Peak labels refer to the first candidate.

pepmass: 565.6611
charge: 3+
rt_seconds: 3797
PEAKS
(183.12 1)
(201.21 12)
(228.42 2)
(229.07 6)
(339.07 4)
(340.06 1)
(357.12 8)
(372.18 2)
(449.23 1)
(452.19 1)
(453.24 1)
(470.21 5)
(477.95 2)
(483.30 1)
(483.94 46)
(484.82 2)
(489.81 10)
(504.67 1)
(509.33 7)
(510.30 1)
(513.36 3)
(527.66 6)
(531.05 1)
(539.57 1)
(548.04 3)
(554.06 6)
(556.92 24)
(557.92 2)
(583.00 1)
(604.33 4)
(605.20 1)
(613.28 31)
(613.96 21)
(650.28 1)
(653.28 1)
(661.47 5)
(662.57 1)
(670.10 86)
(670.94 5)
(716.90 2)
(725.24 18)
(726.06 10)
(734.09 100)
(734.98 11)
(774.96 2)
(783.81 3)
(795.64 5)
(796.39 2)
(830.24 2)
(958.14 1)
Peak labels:
734.09,y12^2
670.10,y11^2
613.28,y10^2
556.92,y9^2
725.24,y12-18^2 or y12-17^2
201.21,a2
489.81,y12^3
357.12,b3
509.33,y4
229.07,b2
470.21,b4
604.33,y10-18^2
339.07,b3-18
513.36,y8^2
774.96,b13^2
510.30,y4+i
Likeliest peptide: DLQLLSQFLKHPQK
Match probability: 99%
Other possibilities: nothing close
Molecular formula: C78H127N21O21; Precursor mass error: +5.9 ppm; Matched intensity: 68%; Taxon: Homo sapiens

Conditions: The sample comes from Homo sapiens. Conditions of this sample: material: cultured cells; health: colorectal cancer; mixed cell lines: SW480 (non-metastatic) and SW620 (metastatic). The protease used was trypsin. Spectra were acquired on LTQ Orbitrap Velos. Expect fragment mass errors of up to 0.5 m/z.